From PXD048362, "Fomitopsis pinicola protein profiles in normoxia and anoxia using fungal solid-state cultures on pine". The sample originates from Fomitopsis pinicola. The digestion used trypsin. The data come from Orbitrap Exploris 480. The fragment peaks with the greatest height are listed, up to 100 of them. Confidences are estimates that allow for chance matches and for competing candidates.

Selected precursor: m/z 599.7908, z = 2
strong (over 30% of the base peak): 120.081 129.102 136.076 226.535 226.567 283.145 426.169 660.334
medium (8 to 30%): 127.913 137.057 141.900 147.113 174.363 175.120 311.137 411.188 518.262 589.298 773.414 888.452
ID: FYDIAANEQK
P(correct): 0.99
Modifications: none
Elemental formula: C54H79N13O18
Theoretical neutral mass: 1197.5666 Da
Precursor mass error: +0.4 ppm
Bond coverage: 6 of 9
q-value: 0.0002
Residues whose order the peaks leave open: F1-Y2, N7-Q9
Matched peaks:
ion	m/z
y1	147.11
y4	518.26
y5	589.30
y6	660.33
y7	773.41
y8	888.45
b2	311.14
b3	426.17
y1-18	129.10
a2	283.15
F immonium	120.08
Y immonium	136.08